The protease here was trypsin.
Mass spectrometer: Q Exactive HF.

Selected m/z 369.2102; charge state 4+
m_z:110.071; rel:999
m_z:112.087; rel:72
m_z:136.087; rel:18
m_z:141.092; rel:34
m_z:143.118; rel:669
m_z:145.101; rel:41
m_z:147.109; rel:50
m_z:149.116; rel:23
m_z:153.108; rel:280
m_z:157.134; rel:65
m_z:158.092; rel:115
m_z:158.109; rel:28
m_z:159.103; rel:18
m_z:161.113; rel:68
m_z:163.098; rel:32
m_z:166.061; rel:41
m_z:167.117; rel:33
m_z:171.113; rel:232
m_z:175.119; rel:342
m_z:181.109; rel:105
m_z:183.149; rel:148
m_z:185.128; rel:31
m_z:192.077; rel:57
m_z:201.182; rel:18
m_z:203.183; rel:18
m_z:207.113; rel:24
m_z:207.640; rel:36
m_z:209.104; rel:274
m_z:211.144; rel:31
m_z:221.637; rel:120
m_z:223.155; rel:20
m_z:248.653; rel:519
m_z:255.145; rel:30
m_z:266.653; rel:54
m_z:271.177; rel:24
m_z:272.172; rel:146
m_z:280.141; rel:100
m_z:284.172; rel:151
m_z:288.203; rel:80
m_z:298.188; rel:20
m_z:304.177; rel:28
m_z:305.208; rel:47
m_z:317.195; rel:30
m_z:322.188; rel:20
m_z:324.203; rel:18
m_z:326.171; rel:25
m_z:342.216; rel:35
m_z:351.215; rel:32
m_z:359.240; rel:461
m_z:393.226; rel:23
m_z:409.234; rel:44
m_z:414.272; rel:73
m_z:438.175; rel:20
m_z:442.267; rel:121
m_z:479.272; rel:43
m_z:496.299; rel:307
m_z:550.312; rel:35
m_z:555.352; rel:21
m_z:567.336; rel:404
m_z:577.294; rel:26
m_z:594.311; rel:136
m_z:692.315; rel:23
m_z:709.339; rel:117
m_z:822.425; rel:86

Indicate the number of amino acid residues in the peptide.
Number of residues: 10.

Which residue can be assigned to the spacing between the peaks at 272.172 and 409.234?
gap=137.062; residue=histidine (H); residue mass=137.059

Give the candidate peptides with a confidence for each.
[iTRAQ8plex]-HLPLDGQHPR (0.99)

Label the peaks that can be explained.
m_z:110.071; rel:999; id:imm. H
m_z:112.087; rel:72; id:imm. R-NH3
m_z:136.087; rel:18; id:?
m_z:141.092; rel:34; id:?
m_z:143.118; rel:669; id:?
m_z:145.101; rel:41; id:?
m_z:147.109; rel:50; id:?
m_z:149.116; rel:23; id:?
m_z:153.108; rel:280; id:?
m_z:157.134; rel:65; id:?
m_z:158.092; rel:115; id:y1-NH3
m_z:158.109; rel:28; id:?
m_z:159.103; rel:18; id:?
m_z:161.113; rel:68; id:?
m_z:163.098; rel:32; id:?
m_z:166.061; rel:41; id:?
m_z:167.117; rel:33; id:?
m_z:171.113; rel:232; id:?
m_z:175.119; rel:342; id:y1
m_z:181.109; rel:105; id:?
m_z:183.149; rel:148; id:?
m_z:185.128; rel:31; id:?
m_z:192.077; rel:57; id:?
m_z:201.182; rel:18; id:?
m_z:203.183; rel:18; id:?
m_z:207.113; rel:24; id:?
m_z:207.640; rel:36; id:?
m_z:209.104; rel:274; id:?
m_z:211.144; rel:31; id:?
m_z:221.637; rel:120; id:b1++
m_z:223.155; rel:20; id:?
m_z:248.653; rel:519; id:?
m_z:255.145; rel:30; id:y2-NH3
m_z:266.653; rel:54; id:?
m_z:271.177; rel:24; id:?
m_z:272.172; rel:146; id:y2
m_z:280.141; rel:100; id:?
m_z:284.172; rel:151; id:?
m_z:288.203; rel:80; id:?
m_z:298.188; rel:20; id:?
m_z:304.177; rel:28; id:?
m_z:305.208; rel:47; id:?
m_z:317.195; rel:30; id:?
m_z:322.188; rel:20; id:?
m_z:324.203; rel:18; id:?
m_z:326.171; rel:25; id:internal-PLD
m_z:342.216; rel:35; id:?
m_z:351.215; rel:32; id:?
m_z:359.240; rel:461; id:?
m_z:393.226; rel:23; id:?
m_z:409.234; rel:44; id:y3
m_z:414.272; rel:73; id:a1
m_z:438.175; rel:20; id:internal-DGQH
m_z:442.267; rel:121; id:b1
m_z:479.272; rel:43; id:?
m_z:496.299; rel:307; id:?
m_z:550.312; rel:35; id:?
m_z:555.352; rel:21; id:b2
m_z:567.336; rel:404; id:?
m_z:577.294; rel:26; id:y5-NH3
m_z:594.311; rel:136; id:y5
m_z:692.315; rel:23; id:y6-NH3
m_z:709.339; rel:117; id:y6
m_z:822.425; rel:86; id:y7

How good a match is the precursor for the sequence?
-2.6 ppm, based on a calculated m/z of 369.2112.

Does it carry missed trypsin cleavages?
The peptide contains none.

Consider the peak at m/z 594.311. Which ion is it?
The annotation at m/z 594.311 is y5, which stands for the last 5 residues (GQHPR), charge 1+.